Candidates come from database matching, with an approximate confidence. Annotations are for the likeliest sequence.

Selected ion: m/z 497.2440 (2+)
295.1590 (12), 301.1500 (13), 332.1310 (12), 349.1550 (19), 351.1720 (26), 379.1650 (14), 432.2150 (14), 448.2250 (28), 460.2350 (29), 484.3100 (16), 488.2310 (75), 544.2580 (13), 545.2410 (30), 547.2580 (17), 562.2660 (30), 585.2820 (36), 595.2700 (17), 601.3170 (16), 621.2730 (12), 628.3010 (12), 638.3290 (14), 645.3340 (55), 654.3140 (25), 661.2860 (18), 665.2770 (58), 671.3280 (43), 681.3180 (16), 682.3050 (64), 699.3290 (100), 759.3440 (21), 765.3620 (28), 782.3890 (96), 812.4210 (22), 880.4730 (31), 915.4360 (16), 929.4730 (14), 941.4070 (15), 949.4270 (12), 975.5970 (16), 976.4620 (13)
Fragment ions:
295.16  y2+ +LY
432.22  y3+ +H
645.33  y5+ +VN
782.39  y6+ +H
349.16  b3+ +NPH
448.23  b4+ +V
562.27  b5+ +N
699.33  b6+ +H
812.42  b7+ +L
628.30  y5-NH3+
765.36  y6-NH3+
332.13  b3-NH3+
544.26  b5-H2O+
545.24  b5-NH3+
681.32  b6-H2O+
682.31  b6-NH3+
671.33  a6+
488.23  precursor-H2O++
351.17  internal HVN
585.28  internal PHVNH
First choice: NPHVNHLY
Match probability: 0.99
Competing matches: none
Molecular formula: C45H64N14O12 | Calculated monoisotopic mass: 992.4828 Da | Share of listed intensity explained: 65% | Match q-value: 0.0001 | Neutral mass: 992.473 Da | Residues whose order the peaks leave open: N1-P2

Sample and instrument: In terms of species, the sample is from Homo sapiens. Conditions of this sample: material: pleural effusion cells; clinical group: epithelioid malignant pleural mesothelioma; extract: HLA class I peptides (W6/32 immunoprecipitation). A protease was not used on the sample before the peptides were measured. The spectra were recorded on Bruker Daltonics timsTOF series.